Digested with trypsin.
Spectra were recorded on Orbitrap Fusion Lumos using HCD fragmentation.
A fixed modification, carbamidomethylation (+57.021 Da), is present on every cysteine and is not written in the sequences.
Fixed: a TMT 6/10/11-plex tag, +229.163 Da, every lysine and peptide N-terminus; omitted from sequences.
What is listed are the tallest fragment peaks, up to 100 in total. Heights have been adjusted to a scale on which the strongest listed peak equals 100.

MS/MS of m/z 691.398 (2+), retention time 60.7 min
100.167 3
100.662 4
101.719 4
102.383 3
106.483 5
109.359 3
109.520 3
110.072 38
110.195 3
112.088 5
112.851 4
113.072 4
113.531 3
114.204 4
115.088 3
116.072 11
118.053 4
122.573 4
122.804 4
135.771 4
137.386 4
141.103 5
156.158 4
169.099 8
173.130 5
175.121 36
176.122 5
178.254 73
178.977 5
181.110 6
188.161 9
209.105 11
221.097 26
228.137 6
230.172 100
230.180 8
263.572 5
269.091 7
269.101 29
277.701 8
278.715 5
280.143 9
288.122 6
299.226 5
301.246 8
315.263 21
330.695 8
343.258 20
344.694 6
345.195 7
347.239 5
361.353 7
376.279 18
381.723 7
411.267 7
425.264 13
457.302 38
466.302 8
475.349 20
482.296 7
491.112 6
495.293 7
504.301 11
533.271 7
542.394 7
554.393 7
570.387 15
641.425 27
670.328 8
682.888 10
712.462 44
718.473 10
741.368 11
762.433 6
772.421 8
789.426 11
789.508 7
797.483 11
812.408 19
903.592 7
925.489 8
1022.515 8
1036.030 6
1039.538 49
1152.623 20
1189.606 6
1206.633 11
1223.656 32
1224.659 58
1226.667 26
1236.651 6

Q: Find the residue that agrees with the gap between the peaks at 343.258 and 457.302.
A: The spacing comes out at 114.044. That corresponds to asparagine (N), residue mass 114.043.

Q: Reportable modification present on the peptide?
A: No, none to report.

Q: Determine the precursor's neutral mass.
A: Mass (neutral) 1380.781 Da, computed as (m/z − 1.00728) × 2.

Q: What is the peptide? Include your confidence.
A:
  INIAAHASAER, near certain

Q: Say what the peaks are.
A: imm H at 110.07; imm R-NH3 at 112.09; y1 at 175.12; y1 M+1 at 176.12; tag ion at 230.17; internal AAH at 280.14; internal SAE at 288.12; a1 at 315.26; b1 at 343.26; b6^2+ at 425.26; b2 at 457.30; b8-H2O^2+ at 495.29; b8^2+ at 504.30; y5 at 533.27; a3 at 542.39; b3 at 570.39; b4 at 641.43; y6 at 670.33; p-NH3^2+ at 682.89; b5 at 712.46; y7 at 741.37; y8 at 812.41; y9 at 925.49; y10-NH3 at 1022.52; y10 at 1039.54

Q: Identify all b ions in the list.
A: b1, b2, b3, b4, b5, b6 and b8.

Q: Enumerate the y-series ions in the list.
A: y1, y5, y6, y7, y8, y9 and y10.

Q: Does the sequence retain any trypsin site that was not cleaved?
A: Count: 0.

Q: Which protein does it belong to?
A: Methylated DNA-protein cysteine methyltransferase (Dhaf_2320, B8FTB7), residues 84 to 94.